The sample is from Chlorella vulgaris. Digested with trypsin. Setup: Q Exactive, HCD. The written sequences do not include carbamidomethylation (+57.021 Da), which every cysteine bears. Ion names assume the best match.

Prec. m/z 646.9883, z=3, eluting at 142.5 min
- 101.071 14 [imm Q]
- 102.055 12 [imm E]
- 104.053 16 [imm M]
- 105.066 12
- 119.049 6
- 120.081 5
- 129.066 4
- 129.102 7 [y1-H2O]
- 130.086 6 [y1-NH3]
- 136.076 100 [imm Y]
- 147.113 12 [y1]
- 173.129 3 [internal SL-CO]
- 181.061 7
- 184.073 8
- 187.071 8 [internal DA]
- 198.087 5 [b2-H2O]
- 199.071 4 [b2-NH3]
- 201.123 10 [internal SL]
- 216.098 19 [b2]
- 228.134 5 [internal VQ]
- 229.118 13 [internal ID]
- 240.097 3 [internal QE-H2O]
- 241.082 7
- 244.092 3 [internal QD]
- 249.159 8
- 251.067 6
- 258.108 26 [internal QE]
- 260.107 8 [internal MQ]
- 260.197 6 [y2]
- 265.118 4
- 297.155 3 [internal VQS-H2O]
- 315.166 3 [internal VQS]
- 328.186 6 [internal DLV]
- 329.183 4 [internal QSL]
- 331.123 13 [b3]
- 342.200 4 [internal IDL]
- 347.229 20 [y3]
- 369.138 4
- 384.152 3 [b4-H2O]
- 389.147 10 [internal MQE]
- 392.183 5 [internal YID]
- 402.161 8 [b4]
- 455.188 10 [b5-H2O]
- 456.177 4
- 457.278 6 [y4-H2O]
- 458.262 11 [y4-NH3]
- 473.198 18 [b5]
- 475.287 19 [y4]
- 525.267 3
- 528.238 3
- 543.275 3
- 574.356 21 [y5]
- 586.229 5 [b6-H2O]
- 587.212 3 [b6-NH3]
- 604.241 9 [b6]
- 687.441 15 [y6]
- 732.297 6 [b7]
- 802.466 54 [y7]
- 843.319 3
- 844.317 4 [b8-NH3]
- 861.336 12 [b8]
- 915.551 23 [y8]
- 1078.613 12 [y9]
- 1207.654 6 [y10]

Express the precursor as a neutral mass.
Mass (neutral) 1937.943 Da, computed as (m/z − 1.00728) × 3.

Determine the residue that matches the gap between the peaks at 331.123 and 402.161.
Measured gap 71.038 versus residue mass 71.037: a match to alanine (A).

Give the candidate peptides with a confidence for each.
SQDAAMQEYIDLVQSLK
Probability correct: 0.99

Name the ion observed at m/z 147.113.
mz=147.113; ion=y1; description=the last residue (K), charge 1+

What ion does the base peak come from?
The peak at m/z 136.076 comes from imm Y, that is, the immonium ion of tyrosine.

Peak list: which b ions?
b2, b3, b4, b5, b6, b7 and b8.

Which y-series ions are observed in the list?
y1, y2, y3, y4, y5, y6, y7, y8, y9 and y10.